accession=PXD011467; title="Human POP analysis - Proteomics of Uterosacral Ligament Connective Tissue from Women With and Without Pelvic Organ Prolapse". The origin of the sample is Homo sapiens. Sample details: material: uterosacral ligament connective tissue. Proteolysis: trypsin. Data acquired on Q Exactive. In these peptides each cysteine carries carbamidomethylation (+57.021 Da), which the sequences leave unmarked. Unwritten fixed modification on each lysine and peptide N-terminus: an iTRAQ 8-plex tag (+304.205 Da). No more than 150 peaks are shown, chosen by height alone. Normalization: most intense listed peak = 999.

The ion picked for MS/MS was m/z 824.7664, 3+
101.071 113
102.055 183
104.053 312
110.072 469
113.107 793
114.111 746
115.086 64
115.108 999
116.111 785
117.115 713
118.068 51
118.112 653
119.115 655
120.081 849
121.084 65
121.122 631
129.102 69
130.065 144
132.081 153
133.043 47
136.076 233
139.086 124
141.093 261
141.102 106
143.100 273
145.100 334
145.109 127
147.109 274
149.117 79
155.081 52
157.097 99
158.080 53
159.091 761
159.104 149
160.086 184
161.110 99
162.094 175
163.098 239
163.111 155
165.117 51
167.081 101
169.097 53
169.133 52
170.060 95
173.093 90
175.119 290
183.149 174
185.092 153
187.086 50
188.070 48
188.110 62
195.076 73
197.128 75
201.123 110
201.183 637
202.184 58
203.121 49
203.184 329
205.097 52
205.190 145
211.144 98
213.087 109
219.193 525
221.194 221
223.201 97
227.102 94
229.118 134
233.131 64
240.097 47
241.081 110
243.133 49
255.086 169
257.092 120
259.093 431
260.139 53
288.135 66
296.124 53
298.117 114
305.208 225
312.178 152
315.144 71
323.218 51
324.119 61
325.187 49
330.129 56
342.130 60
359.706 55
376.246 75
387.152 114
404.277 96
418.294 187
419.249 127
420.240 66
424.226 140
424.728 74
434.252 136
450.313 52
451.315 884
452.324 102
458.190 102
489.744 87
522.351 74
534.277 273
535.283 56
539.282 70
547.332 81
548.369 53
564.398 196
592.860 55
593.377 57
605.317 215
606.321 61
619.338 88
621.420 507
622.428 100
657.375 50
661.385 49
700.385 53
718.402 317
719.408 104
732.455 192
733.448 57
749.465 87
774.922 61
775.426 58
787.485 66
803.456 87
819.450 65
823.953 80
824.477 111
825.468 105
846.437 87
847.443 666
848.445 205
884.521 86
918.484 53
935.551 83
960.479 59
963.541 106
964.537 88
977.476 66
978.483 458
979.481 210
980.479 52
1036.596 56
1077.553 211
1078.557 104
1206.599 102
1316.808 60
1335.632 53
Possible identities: {"NDALEMVEETTWQGLK": "99%"}
PTMs: only the fixed ones; Calculated monoisotopic mass: 2471.2827 Da; Bonds covered: 15 of 15; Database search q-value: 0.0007; Species: Homo sapiens; Order taken from the database: none
Peak labels: 101.071 -> immonium Q; 102.055 -> immonium E; 104.053 -> immonium M; 113.107 -> reporter ion; 114.111 -> reporter ion; 115.108 -> reporter ion; 116.111 -> reporter ion; 117.115 -> reporter ion; 118.112 -> reporter ion; 119.115 -> reporter ion; 121.122 -> reporter ion; 159.091 -> immonium W; 305.208 -> intact tag; 419.249 -> b1; 451.315 -> y1; 534.277 -> b2; 535.283 -> b2 iso1; 564.398 -> y2; 605.317 -> b3; 606.321 -> b3 iso1; 621.420 -> y3; 622.428 -> y3 iso1; 700.385 -> b4-H2O; 718.402 -> b4; 719.408 -> b4 iso1; 732.455 -> y4-NH3; 749.465 -> y4; 819.450 -> a5; 847.443 -> b5; 848.445 -> b5 iso1; 935.551 -> y5; 960.479 -> b6-H2O; 978.483 -> b6; 979.481 -> b6 iso1; 980.479 -> b6 iso2; 1036.596 -> y6; 1077.553 -> b7; 1078.557 -> b7 iso1; 1206.599 -> b8; 1335.632 -> b9